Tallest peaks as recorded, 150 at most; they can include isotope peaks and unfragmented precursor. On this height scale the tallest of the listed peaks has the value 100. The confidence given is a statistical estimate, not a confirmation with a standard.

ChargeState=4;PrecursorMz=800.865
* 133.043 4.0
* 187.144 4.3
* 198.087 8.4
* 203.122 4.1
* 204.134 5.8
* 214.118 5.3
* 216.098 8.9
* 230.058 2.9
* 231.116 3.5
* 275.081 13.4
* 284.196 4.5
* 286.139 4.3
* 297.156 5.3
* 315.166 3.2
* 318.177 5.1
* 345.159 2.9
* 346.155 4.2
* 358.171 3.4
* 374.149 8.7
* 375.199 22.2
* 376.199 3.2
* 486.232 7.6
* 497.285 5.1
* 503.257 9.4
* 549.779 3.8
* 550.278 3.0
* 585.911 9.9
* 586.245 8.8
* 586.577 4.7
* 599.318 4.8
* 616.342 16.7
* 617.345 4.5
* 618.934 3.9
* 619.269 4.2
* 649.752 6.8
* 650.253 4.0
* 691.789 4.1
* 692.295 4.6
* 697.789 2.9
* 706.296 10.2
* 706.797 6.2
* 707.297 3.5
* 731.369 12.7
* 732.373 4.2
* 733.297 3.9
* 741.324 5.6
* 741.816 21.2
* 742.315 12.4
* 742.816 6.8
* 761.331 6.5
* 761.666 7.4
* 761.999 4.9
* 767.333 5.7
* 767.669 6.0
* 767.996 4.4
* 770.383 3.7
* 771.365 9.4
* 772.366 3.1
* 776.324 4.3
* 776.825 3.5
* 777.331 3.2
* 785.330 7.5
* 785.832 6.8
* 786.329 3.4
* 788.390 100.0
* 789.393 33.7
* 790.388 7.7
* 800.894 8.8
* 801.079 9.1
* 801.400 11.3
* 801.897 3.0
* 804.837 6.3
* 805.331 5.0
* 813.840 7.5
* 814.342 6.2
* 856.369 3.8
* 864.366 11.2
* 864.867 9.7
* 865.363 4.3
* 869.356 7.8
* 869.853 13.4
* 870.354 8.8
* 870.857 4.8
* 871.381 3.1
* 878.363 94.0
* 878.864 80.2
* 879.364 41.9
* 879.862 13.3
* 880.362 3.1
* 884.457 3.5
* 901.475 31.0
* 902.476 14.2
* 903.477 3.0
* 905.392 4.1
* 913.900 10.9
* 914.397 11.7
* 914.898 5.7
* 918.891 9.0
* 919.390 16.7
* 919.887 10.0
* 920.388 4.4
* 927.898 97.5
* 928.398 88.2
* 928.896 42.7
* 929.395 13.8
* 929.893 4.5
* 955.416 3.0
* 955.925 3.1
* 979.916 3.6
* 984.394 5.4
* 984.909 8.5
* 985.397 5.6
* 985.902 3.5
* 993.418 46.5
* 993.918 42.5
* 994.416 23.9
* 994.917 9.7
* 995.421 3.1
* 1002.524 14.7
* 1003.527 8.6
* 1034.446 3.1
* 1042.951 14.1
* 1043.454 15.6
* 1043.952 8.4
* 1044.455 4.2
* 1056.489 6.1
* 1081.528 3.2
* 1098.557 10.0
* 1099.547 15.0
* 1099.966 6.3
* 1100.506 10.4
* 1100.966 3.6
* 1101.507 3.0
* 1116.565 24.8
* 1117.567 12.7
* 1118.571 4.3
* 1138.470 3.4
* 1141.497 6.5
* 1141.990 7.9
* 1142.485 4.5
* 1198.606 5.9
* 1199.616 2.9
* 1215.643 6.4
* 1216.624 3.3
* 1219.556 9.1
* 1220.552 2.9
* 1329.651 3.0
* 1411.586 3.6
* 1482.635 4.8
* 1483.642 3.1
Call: C(cam)NVSNTHTSHC(cam)LASGEVMVNTLGDLQGNGK, 99%
Elemental formula: C128H210N42O48S3; Calculated mass: 3199.4445 Da; Backbone bonds with an ion: 21 of 29; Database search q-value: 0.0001; Organism: Mus musculus; Neutral mass: 3199.431 Da; Order not fixed by the main ion series: C1-N2, S4-H10, G29-K30
Peak labels:
133.043 a1
198.087 int(NT-H2O)
203.122 int(VM-CO)
204.134 y2
214.118 int(NV)
216.098 int(NT)
231.116 int(VM)
275.081 b2
286.139 int(GEV)
297.156 int(VNT-H2O)
315.166 int(VNT)
318.177 y3
345.159 int(C(cam)LA)
346.155 a3
358.171 y4-NH3
374.149 b3
375.199 y4
376.199 y4 M+1
486.232 y5-NH3
503.257 y5
549.779 y11-H2O^2
550.278 y11-H2O^2 M+1
585.911 b16^3
586.245 b16^3 M+1
586.577 b16^3 M+2
599.318 y6-NH3
616.342 y6
617.345 y6 M+1
618.934 b17^3
619.269 b17^3 M+1
649.752 b11^2
650.253 b11^2 M+1
697.789 b12-NH3^2
706.296 b12^2
706.797 b12^2 M+1
707.297 b12^2 M+2
731.369 y7
732.373 y7 M+1
733.297 b13-NH3^2
741.816 b13^2
742.315 b13^2 M+1
742.816 b13^2 M+2
767.333 b21^3
767.669 b21^3 M+1
770.383 y8-H2O
771.365 y8-NH3
772.366 y8-NH3 M+1
776.324 b14-H2O^2
776.825 b14-H2O^2 M+1
777.331 b14-H2O^2 M+2
785.330 b14^2
785.832 b14^2 M+1
786.329 b14^2 M+2
788.390 y8
789.393 y8 M+1
804.837 b15-H2O^2
813.840 b15^2
814.342 b15^2 M+1
869.356 b16-H2O^2
869.853 b16-NH3^2
870.354 b16-NH3^2 M+1
870.857 b16-NH3^2 M+2
878.363 b16^2
878.864 b16^2 M+1
879.364 b16^2 M+2
879.862 b16^2 M+3
901.475 y9
902.476 y9 M+1
903.477 y9 M+2
918.891 b17-H2O^2
919.390 b17-NH3^2
919.887 b17-NH3^2 M+1
920.388 b17-NH3^2 M+2
927.898 b17^2
928.398 b17^2 M+1
928.896 b17^2 M+2
929.395 b17^2 M+3
984.394 b9-NH3
984.909 b18-NH3^2
985.397 b9-NH3 M+1
993.418 b18^2
993.918 b18^2 M+1
994.416 b18^2 M+2
994.917 b18^2 M+3
1002.524 y10
1003.527 y10 M+1
1034.446 b19-NH3^2
1042.951 b19^2
1043.454 b19^2 M+1
1043.952 b19^2 M+2
1044.455 b19^2 M+3
1098.557 y11-H2O
1099.547 y11-NH3
1099.966 b20^2
1116.565 y11
1117.567 y11 M+1
1118.571 y11 M+2
1138.470 b10
1141.497 b21-H2O^2
1141.990 b21-H2O^2 M+1
1142.485 b21-H2O^2 M+2
1198.606 y12-NH3
1199.616 y12-NH3 M+1
1215.643 y12
1329.651 y13-NH3
1411.586 b12
1482.635 b13
1483.642 b13 M+1
Likely interfering peptide: VALVYGQMNEPPGAR (2+, m/z 801.41): b3 284.196, y5 497.285, y10 1056.489, y11 1219.556

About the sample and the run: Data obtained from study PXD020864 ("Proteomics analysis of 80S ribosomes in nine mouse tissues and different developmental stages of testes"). Sample organism: Mus musculus. Sample details: material: liver; time: adult; extract: 80S ribosome (monosome) proteins. The digestion used trypsin. Instrument used: Orbitrap Fusion Lumos. Fragmentation used: HCD.